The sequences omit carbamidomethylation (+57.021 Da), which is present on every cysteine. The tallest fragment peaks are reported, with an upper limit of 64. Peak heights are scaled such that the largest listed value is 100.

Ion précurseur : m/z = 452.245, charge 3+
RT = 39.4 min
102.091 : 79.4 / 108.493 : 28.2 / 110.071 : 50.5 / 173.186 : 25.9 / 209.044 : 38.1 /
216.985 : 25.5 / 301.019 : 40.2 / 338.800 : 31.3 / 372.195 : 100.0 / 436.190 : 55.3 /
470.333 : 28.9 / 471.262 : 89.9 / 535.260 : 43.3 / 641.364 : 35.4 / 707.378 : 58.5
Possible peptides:
1) TQHLGLGLVNM(+15.99)R (confidence 90%)
Calculated monoisotopic mass: 1353.7187 Da
Intensity explained: 28%
Backbone bonds with an ion: 3 of 11
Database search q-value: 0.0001
Peak assignments: 436.190 [y3 +NM(+15.99)R], 535.260 [y4 +V], 707.378 [b7], 110.071 [imm(H)]

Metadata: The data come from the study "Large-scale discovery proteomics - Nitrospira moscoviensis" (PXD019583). Biological source: Nitrospira moscoviensis. The proteins were cleaved with trypsin. Spectra were acquired on Q Exactive.